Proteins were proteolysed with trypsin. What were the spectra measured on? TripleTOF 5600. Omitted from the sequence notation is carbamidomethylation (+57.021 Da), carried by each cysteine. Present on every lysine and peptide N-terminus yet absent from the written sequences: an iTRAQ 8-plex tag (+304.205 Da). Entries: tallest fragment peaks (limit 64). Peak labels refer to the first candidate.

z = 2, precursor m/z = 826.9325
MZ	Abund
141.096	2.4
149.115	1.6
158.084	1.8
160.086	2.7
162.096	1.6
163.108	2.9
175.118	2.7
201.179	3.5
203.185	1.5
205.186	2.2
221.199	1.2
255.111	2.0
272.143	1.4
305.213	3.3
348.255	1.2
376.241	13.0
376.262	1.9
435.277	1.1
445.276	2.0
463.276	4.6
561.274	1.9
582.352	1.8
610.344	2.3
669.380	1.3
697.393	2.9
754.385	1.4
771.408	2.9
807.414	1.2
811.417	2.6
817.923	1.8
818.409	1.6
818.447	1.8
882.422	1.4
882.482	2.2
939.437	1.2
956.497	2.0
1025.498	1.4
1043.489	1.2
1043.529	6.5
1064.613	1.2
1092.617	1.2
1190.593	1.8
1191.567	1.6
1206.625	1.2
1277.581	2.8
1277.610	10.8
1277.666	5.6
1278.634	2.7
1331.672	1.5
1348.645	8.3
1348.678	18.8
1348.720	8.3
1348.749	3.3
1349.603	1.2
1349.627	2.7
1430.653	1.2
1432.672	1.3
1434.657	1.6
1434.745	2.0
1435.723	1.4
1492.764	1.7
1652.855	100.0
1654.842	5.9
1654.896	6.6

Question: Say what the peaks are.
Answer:
ion	m/z
y1	175.118
y5	561.274
y7	771.408
y9	956.497
y10	1043.529
y11	1190.593
y12	1277.610
b2	463.276
b3	610.344
b4	697.393
b8	1092.617
b9	1206.625
y7-NH3	754.385
y8-NH3	811.417
y10-H2O	1025.498
b2-H2O	445.276
a1	348.255
a3	582.352
parent-H2O^2+	817.923
parent-NH3^2+	818.409
parent	1652.855
cleaved tag	305.213

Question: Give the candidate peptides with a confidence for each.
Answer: ASFSQGPINSANR (99%)

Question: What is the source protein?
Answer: Acyl-protein thioesterase 1 (Lypla1, P97823), residues 150 to 162.

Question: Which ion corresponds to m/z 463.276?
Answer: The ion observed at m/z 463.276 is b2. It represents the first 2 residues (AS), charge 1+.